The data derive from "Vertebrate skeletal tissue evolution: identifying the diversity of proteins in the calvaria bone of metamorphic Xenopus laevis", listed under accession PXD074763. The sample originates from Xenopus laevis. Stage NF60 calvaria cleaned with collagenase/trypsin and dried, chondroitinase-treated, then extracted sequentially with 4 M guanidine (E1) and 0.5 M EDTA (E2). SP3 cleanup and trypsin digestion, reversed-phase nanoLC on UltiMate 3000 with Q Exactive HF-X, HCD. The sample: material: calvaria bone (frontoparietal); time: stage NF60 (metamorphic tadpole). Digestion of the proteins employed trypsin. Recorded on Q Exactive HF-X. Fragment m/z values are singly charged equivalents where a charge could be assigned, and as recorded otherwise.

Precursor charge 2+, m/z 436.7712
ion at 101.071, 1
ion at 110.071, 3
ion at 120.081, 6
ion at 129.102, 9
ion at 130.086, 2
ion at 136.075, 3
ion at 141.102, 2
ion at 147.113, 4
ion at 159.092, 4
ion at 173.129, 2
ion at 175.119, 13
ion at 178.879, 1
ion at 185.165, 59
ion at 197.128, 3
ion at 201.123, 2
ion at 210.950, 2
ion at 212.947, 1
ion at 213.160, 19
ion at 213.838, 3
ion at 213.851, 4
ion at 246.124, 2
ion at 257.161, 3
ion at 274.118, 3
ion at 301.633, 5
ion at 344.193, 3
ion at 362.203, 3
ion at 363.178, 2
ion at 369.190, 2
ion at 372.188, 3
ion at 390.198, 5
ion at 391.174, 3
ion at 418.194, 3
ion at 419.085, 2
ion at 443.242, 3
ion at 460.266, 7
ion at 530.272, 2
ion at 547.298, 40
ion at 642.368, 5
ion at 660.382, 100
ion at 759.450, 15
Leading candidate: LVISWVR (confidence 99%)
Calculated mass: 871.5280 Da; Error: -0.1 ppm; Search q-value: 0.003; Order not fixed by the main ion series: W5-V6
Matched peaks: 159.09 imm W, 173.13 int IS-CO, 175.12 y1, 185.17 a2, 201.12 int IS, 213.16 b2, 246.12 int SW-CO, 257.16 y2-NH3, 274.12 int SW, 443.24 y3-NH3, 460.27 y3, 530.27 y4-NH3, 547.30 y4, 642.37 y5-H2O, 660.38 y5, 759.45 y6